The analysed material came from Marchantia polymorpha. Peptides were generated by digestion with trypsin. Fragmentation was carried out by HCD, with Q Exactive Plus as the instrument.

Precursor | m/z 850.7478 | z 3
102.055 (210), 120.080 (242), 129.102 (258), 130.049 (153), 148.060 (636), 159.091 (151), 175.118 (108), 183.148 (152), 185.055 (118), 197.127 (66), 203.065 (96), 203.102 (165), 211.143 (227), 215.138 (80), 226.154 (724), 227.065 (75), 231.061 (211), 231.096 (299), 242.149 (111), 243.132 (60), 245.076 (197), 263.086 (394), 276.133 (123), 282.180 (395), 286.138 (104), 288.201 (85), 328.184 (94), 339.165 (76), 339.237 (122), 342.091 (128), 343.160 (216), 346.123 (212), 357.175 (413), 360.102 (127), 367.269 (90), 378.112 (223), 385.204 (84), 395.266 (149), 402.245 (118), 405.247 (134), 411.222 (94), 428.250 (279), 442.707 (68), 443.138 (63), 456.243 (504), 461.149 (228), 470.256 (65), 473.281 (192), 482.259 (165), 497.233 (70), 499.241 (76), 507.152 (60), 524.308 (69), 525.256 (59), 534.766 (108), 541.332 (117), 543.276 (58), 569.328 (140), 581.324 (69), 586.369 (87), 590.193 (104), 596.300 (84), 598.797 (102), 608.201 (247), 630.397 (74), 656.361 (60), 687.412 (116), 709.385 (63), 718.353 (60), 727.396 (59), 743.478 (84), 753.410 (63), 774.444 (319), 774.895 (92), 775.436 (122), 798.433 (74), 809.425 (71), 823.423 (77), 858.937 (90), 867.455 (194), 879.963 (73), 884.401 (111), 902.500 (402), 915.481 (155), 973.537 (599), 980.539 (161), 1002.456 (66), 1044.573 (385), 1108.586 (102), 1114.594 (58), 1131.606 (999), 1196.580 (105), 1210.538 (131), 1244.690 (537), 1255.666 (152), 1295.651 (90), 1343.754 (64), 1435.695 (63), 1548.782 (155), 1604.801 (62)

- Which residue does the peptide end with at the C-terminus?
  Glutamate, i.e. E.

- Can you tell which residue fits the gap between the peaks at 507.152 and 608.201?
  The gap equals 101.049 and corresponds to threonine (T), which has a residue mass of 101.048.

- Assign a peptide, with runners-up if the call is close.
  LPKPPPIWGFDNGEPLAITEDDE
Est. probability: 99%

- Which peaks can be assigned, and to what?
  [(148.060, "y1"), (263.086, "y2"), (378.112, "y3"), (507.152, "y4"), (608.201, "y5"), (1002.456, "y9"), (211.143, "b2"), (339.237, "b3"), (630.397, "b6"), (743.478, "b7"), (1548.782, "b14"), (774.895, "b14^2"), (823.423, "b15^2"), (879.963, "b16^2"), (915.481, "b17^2"), (130.049, "y1-18"), (245.076, "y2-18"), (360.102, "y3-18"), (590.193, "y5-18"), (183.148, "a2"), (282.180, "int(PLA)"), (346.123, "int(TED)"), (395.266, "int(PLAI)"), (405.247, "int(PPPI)"), (411.222, "int(EPLA)"), (461.149, "int(TEDD)"), (102.055, "immonium E"), (120.080, "immonium F"), (159.091, "immonium W")]

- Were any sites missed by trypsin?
  No, none.

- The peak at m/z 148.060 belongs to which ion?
  The signal at m/z 148.060 corresponds to y1, namely the last residue (E), charge 1+.

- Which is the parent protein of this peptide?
  50S ribosomal protein 6, chloroplastic (Mp_4g21280, A0AAF6BC92), residues 73 to 95.